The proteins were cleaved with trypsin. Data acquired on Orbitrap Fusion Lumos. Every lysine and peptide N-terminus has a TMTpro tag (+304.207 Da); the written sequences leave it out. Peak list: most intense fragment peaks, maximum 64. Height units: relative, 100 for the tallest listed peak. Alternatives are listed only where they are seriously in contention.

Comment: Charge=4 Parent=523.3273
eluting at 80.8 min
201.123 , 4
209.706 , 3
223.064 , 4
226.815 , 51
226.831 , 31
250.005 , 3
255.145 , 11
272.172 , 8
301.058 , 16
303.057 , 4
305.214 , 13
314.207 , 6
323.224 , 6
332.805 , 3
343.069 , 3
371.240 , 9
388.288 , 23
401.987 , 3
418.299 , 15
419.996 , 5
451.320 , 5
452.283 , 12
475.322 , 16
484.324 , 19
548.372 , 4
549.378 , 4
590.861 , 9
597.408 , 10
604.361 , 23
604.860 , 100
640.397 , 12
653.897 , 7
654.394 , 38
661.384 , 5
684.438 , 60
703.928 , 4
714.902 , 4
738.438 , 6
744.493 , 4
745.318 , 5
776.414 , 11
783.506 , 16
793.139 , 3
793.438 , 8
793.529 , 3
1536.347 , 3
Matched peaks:
- 272.17: y2 +PR
- 371.24: y3 +V
- 484.32: y4 +I
- 597.41: y5 +L
- 684.44: y6 +S
- 783.51: y7 +V
- 418.30: b1 +L
- 475.32: b2 +G
- 604.36: b3 +E
- 661.38: b4 +G
- 776.41: b5 +D
- 604.86: b6++ +K
- 654.39: b7++ +V
- 703.93: b8++ +V
- 255.15: y2-NH3
- 738.44: b9-H2O++
- 201.12: int(SL)
- 314.21: int(SLI)
- 305.21: whole tag
Putative peptide: LGEGDKVVSLIVPR
Confidence: high, 99%
Mass error: +2.1 ppm
Matched intensity: 61%
Cleavages seen: 12 of 13
Observed mass: 2089.280 Da
Order not fixed by the main ion series: P13-R14